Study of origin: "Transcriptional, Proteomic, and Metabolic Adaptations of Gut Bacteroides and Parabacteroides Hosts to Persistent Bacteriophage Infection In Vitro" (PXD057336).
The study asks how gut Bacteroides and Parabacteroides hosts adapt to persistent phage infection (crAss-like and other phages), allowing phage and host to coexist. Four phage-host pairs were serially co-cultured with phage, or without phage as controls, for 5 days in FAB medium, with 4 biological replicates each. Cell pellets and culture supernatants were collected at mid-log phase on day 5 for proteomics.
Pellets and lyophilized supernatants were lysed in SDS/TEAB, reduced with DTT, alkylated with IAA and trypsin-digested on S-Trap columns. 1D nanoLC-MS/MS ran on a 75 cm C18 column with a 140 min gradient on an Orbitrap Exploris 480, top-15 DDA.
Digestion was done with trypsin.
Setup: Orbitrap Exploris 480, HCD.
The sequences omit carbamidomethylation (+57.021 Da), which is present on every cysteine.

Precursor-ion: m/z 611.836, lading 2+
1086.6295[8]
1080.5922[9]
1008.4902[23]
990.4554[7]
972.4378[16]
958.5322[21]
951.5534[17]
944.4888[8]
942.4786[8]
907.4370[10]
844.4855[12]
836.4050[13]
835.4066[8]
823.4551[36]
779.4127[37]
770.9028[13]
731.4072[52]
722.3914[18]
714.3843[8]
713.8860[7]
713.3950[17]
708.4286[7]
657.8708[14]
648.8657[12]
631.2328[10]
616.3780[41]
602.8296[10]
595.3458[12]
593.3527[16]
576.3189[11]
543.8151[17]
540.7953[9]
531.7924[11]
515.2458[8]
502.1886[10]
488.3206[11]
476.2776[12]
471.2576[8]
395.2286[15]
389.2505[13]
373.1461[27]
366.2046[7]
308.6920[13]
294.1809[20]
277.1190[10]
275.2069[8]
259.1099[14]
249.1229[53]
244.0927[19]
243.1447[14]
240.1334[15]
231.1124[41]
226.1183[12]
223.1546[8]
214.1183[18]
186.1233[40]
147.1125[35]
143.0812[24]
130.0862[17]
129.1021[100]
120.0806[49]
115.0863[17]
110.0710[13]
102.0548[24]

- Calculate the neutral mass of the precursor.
  It is 1221.657 Da, since (m/z − 1.00728) × 2 gives that value.

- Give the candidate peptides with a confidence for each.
  #1 AAEKDITVTFK (confidence 0.99)

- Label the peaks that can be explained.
  129.1021	y1-H2O
249.1229	b5-H2O²⁺
120.0806	imm. F
823.4551	y7
147.1125	y1
102.0548	imm. E
143.0812	b2
294.1809	y2
115.0863	a2
951.5534	y8
130.0862	y1-NH3
395.2286	y3
595.3458	y5
476.2776	y8²⁺
576.3189	y10²⁺
531.7924	y9-H2O²⁺
602.8296	precursor-H2O²⁺
1080.5922	y9
540.7953	y9²⁺
515.2458	b5
708.4286	y6
Probable second peptide in the scan: EFNEEVKNIDGAVNKK (3+, m/z 611.98): y2 275.2069, b2 277.1190, y3 389.2505, y4 488.3206, y6 616.3780, y7 731.4072, y8 844.4855, y9 958.5322, b8 990.4554, y10 1086.6295